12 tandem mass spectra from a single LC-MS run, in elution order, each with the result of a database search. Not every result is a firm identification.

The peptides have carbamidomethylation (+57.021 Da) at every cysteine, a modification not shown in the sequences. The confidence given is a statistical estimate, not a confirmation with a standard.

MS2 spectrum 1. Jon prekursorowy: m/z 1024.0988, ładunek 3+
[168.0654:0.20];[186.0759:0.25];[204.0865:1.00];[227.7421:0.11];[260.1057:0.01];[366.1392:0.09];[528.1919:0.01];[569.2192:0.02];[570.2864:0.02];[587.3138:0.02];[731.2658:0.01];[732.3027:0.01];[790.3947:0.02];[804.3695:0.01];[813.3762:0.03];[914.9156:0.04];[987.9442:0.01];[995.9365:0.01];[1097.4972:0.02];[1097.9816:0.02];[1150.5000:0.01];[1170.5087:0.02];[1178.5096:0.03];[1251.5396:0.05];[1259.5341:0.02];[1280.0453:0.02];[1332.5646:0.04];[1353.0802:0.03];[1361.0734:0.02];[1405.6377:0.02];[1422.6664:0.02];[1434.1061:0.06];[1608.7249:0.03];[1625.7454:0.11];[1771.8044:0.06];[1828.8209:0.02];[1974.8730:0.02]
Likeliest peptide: no peptide assigned

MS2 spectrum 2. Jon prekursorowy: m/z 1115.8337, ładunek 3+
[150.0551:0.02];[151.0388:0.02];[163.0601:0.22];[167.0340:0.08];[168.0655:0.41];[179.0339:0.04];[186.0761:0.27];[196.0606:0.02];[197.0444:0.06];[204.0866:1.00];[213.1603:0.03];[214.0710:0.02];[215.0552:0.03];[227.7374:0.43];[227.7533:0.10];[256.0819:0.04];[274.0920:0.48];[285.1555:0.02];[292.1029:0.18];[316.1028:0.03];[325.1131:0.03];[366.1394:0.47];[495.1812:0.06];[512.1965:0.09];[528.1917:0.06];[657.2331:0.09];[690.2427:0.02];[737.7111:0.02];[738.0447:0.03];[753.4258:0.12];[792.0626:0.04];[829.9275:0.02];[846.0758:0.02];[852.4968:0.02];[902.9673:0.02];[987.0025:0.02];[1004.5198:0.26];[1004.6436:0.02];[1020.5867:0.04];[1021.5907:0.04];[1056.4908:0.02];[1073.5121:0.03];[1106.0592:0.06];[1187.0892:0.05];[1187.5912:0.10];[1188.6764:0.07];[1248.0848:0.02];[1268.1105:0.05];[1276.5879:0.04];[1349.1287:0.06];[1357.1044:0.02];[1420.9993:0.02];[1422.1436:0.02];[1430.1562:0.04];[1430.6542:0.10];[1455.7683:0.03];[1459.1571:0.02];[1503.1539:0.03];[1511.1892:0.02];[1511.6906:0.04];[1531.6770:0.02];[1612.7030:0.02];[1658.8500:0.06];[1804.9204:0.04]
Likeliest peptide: GNLSSSAPAPAVPTALHSK carrying about 1541 Da of N-glycan of unsettled composition (0.90)
Peak assignments:
168.0655: HexNAc-2H2O oxonium
186.0761: HexNAc-H2O oxonium
204.0866: HexNAc oxonium
285.1555: b(3)
366.1394: HexHexNAc oxonium
528.1917: Hex2HexNAc oxonium
737.7111: Y2³⁺
738.0447: Y2³⁺+i
753.4258: y(7)
829.9275: b(18)²⁺
852.4968: y(8)
1004.5198: Y1²⁺
1020.5867: y(10)
1021.5907: y(10)+i
1106.0592: Y2²⁺
1187.0892: Y3²⁺
1187.5912: Y3²⁺+i
1188.6764: y(12)
1268.1105: Y4²⁺
1349.1287: Y5²⁺
1658.8500: b(18)

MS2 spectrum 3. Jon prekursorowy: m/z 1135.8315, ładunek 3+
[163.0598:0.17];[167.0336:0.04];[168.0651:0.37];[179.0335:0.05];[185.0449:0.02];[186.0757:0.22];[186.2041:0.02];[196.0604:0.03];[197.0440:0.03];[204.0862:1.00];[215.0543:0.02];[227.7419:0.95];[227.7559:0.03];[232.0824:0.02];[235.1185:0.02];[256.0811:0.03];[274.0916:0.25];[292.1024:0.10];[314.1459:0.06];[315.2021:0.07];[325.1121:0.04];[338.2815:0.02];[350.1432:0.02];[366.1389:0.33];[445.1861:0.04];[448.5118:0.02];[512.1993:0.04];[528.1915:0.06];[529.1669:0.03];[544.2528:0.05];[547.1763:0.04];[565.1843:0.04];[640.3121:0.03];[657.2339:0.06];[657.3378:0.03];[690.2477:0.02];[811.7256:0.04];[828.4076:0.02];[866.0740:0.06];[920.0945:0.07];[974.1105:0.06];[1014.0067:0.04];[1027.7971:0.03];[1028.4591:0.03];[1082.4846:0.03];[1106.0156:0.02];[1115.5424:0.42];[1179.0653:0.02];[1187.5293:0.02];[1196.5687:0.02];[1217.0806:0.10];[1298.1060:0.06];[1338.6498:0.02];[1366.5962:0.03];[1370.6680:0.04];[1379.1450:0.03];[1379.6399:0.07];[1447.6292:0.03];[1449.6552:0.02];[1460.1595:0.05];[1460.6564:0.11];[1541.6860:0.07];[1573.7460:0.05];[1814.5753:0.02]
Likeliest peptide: ANQMVIPHNTTFQTEPAK, glycosylated (about 1378 Da of glycan, composition uncertain) (0.90)
Peak assignments:
168.0651: HexNAc-2H2O oxonium
186.0757: HexNAc-H2O oxonium
204.0862: HexNAc oxonium
235.1185: int PH
314.1459: b(3)
315.2021: y(3)
366.1389: HexHexNAc oxonium
445.1861: b(4)
528.1915: Hex2HexNAc oxonium
544.2528: b(5)
640.3121: b(6)-NH3
657.3378: b(6)
811.7256: Y2³⁺
1014.0067: Y0²⁺
1115.5424: Y1²⁺
1217.0806: Y2²⁺
1298.1060: Y3²⁺
1370.6680: y(12)
1379.1450: Y4²⁺
1379.6399: Y4²⁺+i
1460.1595: Y5²⁺
1460.6564: Y5²⁺+i

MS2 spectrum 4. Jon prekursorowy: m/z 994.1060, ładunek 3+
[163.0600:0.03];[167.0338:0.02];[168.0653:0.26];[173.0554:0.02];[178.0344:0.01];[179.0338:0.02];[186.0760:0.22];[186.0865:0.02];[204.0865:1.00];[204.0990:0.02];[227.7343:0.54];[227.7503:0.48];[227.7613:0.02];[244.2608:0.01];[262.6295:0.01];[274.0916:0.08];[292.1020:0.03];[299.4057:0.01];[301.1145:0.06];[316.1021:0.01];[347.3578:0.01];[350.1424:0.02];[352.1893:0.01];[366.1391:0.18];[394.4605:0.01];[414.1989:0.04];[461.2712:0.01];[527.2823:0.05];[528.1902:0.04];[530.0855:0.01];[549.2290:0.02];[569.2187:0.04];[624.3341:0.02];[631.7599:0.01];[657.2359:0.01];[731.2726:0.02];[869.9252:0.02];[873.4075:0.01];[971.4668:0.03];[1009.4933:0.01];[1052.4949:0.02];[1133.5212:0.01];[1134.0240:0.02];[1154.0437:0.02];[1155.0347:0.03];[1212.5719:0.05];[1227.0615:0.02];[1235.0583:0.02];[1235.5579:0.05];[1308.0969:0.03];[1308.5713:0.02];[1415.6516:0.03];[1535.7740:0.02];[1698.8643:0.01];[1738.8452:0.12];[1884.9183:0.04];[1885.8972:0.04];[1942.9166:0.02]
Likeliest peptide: DGQLLPSSNYSNIK carrying about 1445 Da of N-glycan of unsettled composition (0.90)
Peak assignments:
168.0653: HexNAc-2H2O oxonium
173.0554: b(2)
186.0760: HexNAc-H2O oxonium
186.0865: int GQ
204.0865: HexNAc oxonium
301.1145: b(3)
366.1391: HexHexNAc oxonium
414.1989: b(4)
461.2712: y(4)
527.2823: b(5)
528.1902: Hex2HexNAc oxonium
549.2290: int PSSNY
624.3341: b(6)
869.9252: Y1²⁺
971.4668: Y2²⁺
1009.4933: y(9)
1052.4949: Y3²⁺
1133.5212: Y4²⁺
1134.0240: Y4²⁺+i
1535.7740: Y0
1738.8452: Y1
1884.9183: Y1+Fuc

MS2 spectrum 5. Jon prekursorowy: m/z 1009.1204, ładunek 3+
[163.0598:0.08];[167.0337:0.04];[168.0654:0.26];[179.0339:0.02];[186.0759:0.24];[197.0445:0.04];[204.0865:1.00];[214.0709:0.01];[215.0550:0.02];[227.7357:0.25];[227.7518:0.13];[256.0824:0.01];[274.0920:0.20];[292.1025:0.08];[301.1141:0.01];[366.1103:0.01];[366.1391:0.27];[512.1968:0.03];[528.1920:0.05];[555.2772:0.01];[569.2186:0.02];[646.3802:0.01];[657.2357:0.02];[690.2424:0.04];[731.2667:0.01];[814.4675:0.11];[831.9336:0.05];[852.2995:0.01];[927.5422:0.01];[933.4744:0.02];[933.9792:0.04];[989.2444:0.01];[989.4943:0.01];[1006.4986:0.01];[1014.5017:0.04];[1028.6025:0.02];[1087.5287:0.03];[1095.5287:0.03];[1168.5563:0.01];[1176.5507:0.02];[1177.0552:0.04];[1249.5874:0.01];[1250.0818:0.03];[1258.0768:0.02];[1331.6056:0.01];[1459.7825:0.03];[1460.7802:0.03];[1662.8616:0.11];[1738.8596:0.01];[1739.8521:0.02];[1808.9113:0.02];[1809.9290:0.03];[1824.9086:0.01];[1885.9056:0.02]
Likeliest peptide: VSNM[Oxidation]TLPASAEVLK carrying about 1550 Da of N-glycan of unsettled composition (0.90)
Peak assignments:
168.0654: HexNAc-2H2O oxonium
186.0759: HexNAc-H2O oxonium
204.0865: HexNAc oxonium
366.1391: HexHexNAc oxonium
512.1968: HexHexNAcFuc oxonium
528.1920: Hex2HexNAc oxonium
555.2772: int PASAEV
646.3802: y(6)
814.4675: y(8)
927.5422: y(9)
1014.5017: Y2+Fuc²⁺
1028.6025: y(10)
1824.9086: Y1+Fuc

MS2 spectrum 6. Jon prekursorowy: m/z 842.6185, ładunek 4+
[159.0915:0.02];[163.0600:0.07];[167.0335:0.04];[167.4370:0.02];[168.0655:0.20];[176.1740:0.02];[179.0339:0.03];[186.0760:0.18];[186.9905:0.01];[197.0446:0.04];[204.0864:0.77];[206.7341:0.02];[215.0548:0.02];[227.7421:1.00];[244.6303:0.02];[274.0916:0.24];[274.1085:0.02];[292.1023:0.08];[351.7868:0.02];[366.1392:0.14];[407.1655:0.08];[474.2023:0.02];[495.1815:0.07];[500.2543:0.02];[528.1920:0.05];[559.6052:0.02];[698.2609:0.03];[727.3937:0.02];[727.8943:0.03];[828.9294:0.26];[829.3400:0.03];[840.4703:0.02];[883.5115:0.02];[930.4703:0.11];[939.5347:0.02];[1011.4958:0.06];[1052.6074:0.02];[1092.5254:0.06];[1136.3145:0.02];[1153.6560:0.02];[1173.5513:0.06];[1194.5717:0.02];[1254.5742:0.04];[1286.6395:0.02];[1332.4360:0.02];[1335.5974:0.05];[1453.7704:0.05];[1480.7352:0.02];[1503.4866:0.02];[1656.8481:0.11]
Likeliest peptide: GN[Glycan:HexNAc4Hex5NeuAc1]ETIVNLIHSTR (0.90)
Calculated monoisotopic mass: 3366.4455 Da
Peak assignments:
168.0655: HexNAc-2H2O oxonium
186.0760: HexNAc-H2O oxonium
204.0864: HexNAc oxonium
274.0916: NeuAc-H2O oxonium
292.1023: NeuAc oxonium
366.1392: HexHexNAc oxonium
500.2543: y(4)
528.1920: Hex2HexNAc oxonium
727.3937: Y0²⁺
727.8943: Y0²⁺+i
828.9294: Y1²⁺
840.4703: y(7)
930.4703: Y2²⁺
939.5347: y(8)
1011.4958: Y3²⁺
1052.6074: y(9)
1092.5254: Y4²⁺
1153.6560: y(10)
1173.5513: Y5²⁺
1453.7704: Y0
1656.8481: Y1

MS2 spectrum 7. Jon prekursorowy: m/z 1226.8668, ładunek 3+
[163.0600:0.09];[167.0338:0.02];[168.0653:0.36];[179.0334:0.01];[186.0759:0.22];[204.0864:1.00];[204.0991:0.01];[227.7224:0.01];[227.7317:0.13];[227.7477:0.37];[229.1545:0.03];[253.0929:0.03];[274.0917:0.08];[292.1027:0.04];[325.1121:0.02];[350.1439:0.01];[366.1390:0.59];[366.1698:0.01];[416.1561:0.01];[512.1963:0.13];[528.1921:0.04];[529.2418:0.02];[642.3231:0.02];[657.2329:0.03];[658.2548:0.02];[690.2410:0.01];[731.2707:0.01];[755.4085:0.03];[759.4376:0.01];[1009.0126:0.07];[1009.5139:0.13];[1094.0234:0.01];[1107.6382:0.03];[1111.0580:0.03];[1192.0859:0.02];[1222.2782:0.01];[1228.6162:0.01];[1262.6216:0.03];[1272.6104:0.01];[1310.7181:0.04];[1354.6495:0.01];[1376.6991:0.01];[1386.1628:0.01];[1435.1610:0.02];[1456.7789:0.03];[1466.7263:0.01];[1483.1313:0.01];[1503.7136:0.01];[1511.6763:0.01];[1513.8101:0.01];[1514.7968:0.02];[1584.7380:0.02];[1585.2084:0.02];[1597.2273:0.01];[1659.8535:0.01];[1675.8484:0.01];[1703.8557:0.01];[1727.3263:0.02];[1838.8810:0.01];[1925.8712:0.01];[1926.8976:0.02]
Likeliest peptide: HDYILLPEGALTNTTR carrying about 1865 Da of N-glycan of unsettled composition (0.90)
Peak assignments:
168.0653: HexNAc-2H2O oxonium
186.0759: HexNAc-H2O oxonium
204.0864: HexNAc oxonium
253.0929: b(2)
366.1390: HexHexNAc oxonium
416.1561: b(3)
528.1921: Hex2HexNAc oxonium
529.2418: b(4)
642.3231: b(5)
755.4085: b(6)
1009.0126: Y1²⁺
1009.5139: Y1²⁺+i
1272.6104: Y4²⁺
1659.8535: y(15)-NH3

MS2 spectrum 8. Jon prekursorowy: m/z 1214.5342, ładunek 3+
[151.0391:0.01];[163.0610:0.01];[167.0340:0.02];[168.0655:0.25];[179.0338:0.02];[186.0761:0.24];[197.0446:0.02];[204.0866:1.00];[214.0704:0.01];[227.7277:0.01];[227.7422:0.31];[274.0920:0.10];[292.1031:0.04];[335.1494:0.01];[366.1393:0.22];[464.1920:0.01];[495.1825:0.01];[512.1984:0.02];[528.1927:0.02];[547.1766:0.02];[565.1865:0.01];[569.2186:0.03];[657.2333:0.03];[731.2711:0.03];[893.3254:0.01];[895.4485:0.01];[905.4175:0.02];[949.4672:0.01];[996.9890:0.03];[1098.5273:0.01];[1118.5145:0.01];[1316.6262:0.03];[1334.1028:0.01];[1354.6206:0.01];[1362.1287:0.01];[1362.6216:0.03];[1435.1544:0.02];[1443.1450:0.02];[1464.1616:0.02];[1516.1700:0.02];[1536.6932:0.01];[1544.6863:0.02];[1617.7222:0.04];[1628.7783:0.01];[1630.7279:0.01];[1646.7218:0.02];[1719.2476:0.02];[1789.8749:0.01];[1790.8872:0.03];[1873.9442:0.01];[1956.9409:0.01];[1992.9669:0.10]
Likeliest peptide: FLNVTPNVEVNVECR carrying about 1851 Da of N-glycan of unsettled composition, taking the precursor as the M+1 isotope peak (0.90)
Peak assignments:
168.0655: HexNAc-2H2O oxonium
186.0761: HexNAc-H2O oxonium
204.0866: HexNAc oxonium
335.1494: y(2)
366.1393: HexHexNAc oxonium
464.1920: y(3)
512.1984: HexHexNAcFuc oxonium
528.1927: Hex2HexNAc oxonium
895.4485: Y0²⁺
905.4175: y(7)
996.9890: Y1²⁺
1098.5273: Y2²⁺
1316.6262: y(11)
1789.8749: Y0
1992.9669: Y1

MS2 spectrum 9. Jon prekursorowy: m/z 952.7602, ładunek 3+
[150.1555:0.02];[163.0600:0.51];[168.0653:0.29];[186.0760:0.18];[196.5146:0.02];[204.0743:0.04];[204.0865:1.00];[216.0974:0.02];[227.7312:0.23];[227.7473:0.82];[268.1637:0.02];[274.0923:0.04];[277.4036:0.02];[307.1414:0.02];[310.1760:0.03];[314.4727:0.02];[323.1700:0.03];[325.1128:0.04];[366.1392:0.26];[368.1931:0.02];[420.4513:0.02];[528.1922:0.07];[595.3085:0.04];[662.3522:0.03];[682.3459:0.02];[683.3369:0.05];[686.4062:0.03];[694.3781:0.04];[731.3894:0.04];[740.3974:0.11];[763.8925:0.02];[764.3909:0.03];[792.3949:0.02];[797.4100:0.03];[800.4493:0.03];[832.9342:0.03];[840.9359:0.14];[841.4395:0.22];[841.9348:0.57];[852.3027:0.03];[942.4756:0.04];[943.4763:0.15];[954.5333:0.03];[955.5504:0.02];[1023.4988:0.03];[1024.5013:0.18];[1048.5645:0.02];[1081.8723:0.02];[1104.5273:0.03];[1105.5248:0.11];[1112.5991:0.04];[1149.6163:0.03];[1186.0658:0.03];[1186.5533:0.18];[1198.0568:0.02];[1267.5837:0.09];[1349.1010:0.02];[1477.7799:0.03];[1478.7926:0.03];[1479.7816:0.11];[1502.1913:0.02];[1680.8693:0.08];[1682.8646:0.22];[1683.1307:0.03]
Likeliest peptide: TN[Glycan:HexNAc2Hex6]LTTFNPSILEK (0.90)
Calculated monoisotopic mass: 2855.2581 Da
Peak assignments:
168.0653: HexNAc-2H2O oxonium
186.0760: HexNAc-H2O oxonium
204.0865: HexNAc oxonium
216.0974: b(2)
366.1392: HexHexNAc oxonium
528.1922: Hex2HexNAc oxonium
686.4062: y(6)
800.4493: y(7)
840.9359: Y1²⁺
841.4395: Y1²⁺+i
942.4756: Y2²⁺
1023.4988: Y3²⁺
1048.5645: y(9)
1104.5273: Y4²⁺
1149.6163: y(10)
1477.7799: Y0
1478.7926: Y0+i
1680.8693: Y1

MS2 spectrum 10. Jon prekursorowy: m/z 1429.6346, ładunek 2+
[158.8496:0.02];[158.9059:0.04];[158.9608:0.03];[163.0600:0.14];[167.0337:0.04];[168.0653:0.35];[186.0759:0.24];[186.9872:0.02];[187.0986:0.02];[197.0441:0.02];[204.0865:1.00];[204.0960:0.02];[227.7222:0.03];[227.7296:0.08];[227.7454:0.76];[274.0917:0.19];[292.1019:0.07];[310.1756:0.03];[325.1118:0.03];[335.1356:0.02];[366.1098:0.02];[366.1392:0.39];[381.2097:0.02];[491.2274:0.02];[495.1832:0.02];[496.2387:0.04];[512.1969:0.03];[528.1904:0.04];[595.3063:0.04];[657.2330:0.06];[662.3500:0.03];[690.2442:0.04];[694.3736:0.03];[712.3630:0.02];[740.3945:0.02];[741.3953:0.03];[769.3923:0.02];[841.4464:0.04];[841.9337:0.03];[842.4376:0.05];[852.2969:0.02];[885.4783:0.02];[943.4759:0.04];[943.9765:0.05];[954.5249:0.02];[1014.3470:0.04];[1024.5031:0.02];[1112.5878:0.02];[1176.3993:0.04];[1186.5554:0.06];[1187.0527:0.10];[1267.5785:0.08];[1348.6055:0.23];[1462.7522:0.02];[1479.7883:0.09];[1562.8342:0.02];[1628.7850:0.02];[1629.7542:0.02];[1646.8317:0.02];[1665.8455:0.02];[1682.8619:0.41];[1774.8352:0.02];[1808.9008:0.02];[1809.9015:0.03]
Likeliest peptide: VGPNGTLFVVDAYK with an N-glycan of about 1378 Da, composition not settled (0.90)
Peak assignments:
168.0653: HexNAc-2H2O oxonium
186.0759: HexNAc-H2O oxonium
204.0865: HexNAc oxonium
310.1756: y(2)
366.1392: HexHexNAc oxonium
381.2097: y(3)
496.2387: y(4)
528.1904: Hex2HexNAc oxonium
595.3063: y(5)
662.3500: y(12)²⁺
694.3736: y(6)
740.3945: Y0²⁺
769.3923: b(8)-NH3
841.4464: y(7)
841.9337: Y1²⁺
842.4376: Y1²⁺+i
885.4783: b(9)
943.4759: Y2²⁺
943.9765: Y2²⁺+i
954.5249: y(8)
1024.5031: Y3²⁺
1112.5878: y(10)
1186.5554: Y5²⁺
1187.0527: Y5²⁺+i
1479.7883: Y0
1682.8619: Y1

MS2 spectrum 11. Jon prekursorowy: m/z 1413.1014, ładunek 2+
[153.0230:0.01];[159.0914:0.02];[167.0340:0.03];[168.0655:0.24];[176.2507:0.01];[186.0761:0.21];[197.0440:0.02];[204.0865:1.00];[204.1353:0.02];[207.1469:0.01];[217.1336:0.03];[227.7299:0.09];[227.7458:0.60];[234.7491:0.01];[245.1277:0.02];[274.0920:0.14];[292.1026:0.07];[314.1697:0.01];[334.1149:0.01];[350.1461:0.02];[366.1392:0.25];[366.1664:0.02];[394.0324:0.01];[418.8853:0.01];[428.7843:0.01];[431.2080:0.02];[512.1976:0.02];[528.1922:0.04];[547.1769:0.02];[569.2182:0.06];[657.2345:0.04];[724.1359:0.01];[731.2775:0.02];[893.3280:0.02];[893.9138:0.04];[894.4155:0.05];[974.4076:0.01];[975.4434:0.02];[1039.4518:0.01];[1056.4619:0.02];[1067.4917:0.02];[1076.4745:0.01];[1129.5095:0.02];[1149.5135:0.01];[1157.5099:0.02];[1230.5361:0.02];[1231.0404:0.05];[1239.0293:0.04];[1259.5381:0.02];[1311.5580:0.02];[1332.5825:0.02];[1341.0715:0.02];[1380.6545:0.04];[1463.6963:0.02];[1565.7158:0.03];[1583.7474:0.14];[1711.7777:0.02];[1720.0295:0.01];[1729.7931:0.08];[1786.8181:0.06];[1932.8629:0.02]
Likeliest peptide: EALPFWMNSTGK with an N-glycan of about 1445 Da, composition not settled (0.90)
Peak assignments:
159.0914: immonium W
168.0655: HexNAc-2H2O oxonium
186.0761: HexNAc-H2O oxonium
204.0865: HexNAc oxonium
204.1353: y(2)
217.1336: int PF-CO
245.1277: int PF
314.1697: b(3)
366.1392: HexHexNAc oxonium
431.2080: int PFW
512.1976: HexHexNAcFuc oxonium
528.1922: Hex2HexNAc oxonium
893.9138: Y2²⁺
894.4155: Y2²⁺+i
1067.4917: y(9)
1076.4745: b(9)
1380.6545: Y0
1583.7474: Y1
1729.7931: Y1+Fuc
1786.8181: Y2
1932.8629: Y2+Fuc

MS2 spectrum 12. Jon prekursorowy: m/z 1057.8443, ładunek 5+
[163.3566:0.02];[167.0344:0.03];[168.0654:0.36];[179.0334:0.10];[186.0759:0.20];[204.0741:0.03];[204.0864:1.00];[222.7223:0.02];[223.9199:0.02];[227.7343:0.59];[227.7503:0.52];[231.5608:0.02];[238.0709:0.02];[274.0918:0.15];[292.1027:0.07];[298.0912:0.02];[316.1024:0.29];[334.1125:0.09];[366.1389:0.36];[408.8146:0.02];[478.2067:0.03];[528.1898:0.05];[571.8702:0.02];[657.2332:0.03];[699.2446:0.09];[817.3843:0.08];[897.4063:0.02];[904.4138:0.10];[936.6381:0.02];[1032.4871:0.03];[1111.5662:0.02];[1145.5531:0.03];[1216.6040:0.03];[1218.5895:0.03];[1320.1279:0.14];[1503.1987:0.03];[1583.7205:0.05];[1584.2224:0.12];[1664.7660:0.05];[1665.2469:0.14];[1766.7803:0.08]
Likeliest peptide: SLGEVN[Glycan:HexNAc7Hex7NeuAc1]FTATAEALQSPELCGNK selected as M+2 (0.90)
Calculated monoisotopic mass: 5282.1847 Da
Peak assignments:
168.0654: HexNAc-2H2O oxonium
186.0759: HexNAc-H2O oxonium
204.0864: HexNAc oxonium
274.0918: NeuAc-H2O oxonium
292.1027: NeuAc oxonium
366.1389: HexHexNAc oxonium
478.2067: y(4)
528.1898: Hex2HexNAc oxonium
657.2332: HexHexNAcNeuAc oxonium
817.3843: y(7)
904.4138: y(8)
1032.4871: y(9)
1145.5531: y(10)
1216.6040: y(11)
1218.5895: Y0²⁺
1320.1279: Y1²⁺
1583.7205: Y4²⁺
1584.2224: Y4²⁺+i
1664.7660: Y5²⁺

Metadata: The digest was prepared with trypsin. MS2 fragmentation method: HCD.